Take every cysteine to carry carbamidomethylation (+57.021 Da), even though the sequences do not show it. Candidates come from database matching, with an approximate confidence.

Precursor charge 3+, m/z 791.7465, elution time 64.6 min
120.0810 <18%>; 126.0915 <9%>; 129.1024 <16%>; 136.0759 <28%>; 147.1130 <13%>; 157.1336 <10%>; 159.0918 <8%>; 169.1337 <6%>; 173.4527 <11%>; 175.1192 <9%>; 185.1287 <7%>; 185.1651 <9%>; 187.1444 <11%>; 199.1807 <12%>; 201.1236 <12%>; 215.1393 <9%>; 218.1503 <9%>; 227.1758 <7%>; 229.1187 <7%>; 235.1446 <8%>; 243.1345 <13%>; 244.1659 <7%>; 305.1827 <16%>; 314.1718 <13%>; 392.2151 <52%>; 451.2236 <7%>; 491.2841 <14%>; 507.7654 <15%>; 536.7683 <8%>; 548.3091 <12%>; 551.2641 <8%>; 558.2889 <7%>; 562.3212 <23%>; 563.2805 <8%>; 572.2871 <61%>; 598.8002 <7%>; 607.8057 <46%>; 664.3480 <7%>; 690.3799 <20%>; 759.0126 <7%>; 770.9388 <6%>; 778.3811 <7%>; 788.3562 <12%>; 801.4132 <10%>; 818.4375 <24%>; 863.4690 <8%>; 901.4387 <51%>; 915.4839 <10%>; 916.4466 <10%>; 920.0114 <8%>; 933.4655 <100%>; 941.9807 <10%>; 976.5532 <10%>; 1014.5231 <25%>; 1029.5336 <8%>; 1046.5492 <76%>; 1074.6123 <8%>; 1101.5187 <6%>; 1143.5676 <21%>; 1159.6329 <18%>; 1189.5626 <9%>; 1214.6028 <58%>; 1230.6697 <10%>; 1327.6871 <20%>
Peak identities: 129.1024: y1-H2O | 147.1130: y1 | 157.1336: int AI-CO | 185.1287: int AI | 199.1807: int II-CO | 201.1236: y2-NH3 | 215.1393: int EI-CO | 218.1503: y2 | 227.1758: int II | 229.1187: int LD | 243.1345: int EI | 305.1827: y3 | 314.1718: int IEA | 392.2151: y4 | 451.2236: b9(2+) | 491.2841: y5 | 507.7654: b10(2+) | 562.3212: y6 | 563.2805: b11-H2O(2+) | 572.2871: b11(2+) | 598.8002: b12-H2O(2+) | 607.8057: b12(2+) | 664.3480: b13(2+) | 690.3799: y7 | 788.3562: b8 | 801.4132: y8-NH3 | 818.4375: y8 | 901.4387: b9 | 915.4839: y17(2+) | 916.4466: y9-NH3 | 933.4655: y9 | 941.9807: b18(2+) | 1014.5231: b10 | 1046.5492: y10 | 1143.5676: b11 | 1159.6329: y11 | 1214.6028: b12 | 1230.6697: y12 | 1327.6871: b13
Putative IDs:
- AASASRDEIIEAILDQQAVSSAK (0.99)
PTMs: none; Chemical formula: C99H169N29O38; Theoretical neutral mass: 2372.2183 Da; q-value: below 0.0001; Precursor neutral mass: 2372.218 Da; Residues whose order the peaks leave open: A1-R6, D7-E8

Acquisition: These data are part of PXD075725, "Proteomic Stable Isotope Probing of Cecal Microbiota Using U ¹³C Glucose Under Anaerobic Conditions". Sample conditions: organism: mouse cecal microbiota; treatment: 100% U-13C glucose labelling; medium: deoxygenated M9 medium with 0.3 g/L sodium thioglycolate; setting: anaerobic incubation. The protein sample was treated with trypsin for digestion. The fragmentation method was HCD, and the measurements were made on Orbitrap Fusion Lumos.